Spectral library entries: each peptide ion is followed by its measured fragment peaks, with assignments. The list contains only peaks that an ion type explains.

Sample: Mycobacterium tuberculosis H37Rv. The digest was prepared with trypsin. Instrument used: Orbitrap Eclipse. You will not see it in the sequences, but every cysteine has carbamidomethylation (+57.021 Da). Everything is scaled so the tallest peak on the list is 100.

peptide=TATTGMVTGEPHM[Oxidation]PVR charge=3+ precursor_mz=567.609
110.0712	16	H immonium
145.0972	100	a2
173.0919	50	b2
175.1192	18	y1
242.1130	19	int TTG-H2O
256.1292	12	b3-H2O
260.1233	11	int TTG
274.1395	14	b3
290.1169	12	int TGM
328.1717	10	y5^2
344.6981	28	y6-CH4SO^2
357.1794	14	b4-H2O
371.2404	41	y3
376.6976	59	y6^2
454.2762	12	y4-CH4SO
469.7265	11	y8^2
488.2556	21	y9-CH4SO^2
518.2769	21	y4
520.2533	51	y9^2
569.7864	36	y10^2
631.8190	18	y12-CH4SO^2
655.3327	14	y5
663.8162	29	y12^2
688.3880	63	y6-CH4SO
714.3425	16	y13^2
752.3842	79	y6
764.8650	13	y14^2
874.4486	34	y8-CH4SO
938.4443	40	y8
975.4975	49	y9-CH4SO
1039.4952	54	y9
1074.5707	16	y10-CH4SO
1138.5621	15	y10
Posterior probability: 0.99